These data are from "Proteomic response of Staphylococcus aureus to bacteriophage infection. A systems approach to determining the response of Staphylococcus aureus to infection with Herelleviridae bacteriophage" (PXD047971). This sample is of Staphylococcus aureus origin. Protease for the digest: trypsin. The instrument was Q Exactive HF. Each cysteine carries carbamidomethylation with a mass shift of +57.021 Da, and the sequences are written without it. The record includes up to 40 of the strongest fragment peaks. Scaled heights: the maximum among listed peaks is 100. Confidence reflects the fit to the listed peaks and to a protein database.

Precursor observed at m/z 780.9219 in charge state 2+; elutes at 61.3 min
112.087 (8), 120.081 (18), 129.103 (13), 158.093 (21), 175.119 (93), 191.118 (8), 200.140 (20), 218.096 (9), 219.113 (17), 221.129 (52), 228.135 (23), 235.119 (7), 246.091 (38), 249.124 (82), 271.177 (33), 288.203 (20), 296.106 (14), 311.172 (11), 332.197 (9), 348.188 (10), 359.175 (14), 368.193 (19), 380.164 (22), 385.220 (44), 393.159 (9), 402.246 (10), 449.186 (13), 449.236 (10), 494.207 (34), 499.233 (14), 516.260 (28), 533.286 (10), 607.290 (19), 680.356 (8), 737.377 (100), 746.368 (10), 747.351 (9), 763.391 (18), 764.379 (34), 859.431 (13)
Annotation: 120.08 is imm F, 129.10 is y1-H2O, 191.12 is a2, 219.11 is b2, 332.20 is b3, 859.43 is y7
Ranked matches: {"FAIIEKPHYDISK": "35%", "RIAENTILSNTNSK": "25%"}
More than one sequence is compatible with the scan.
Observed mass: 1559.829 Da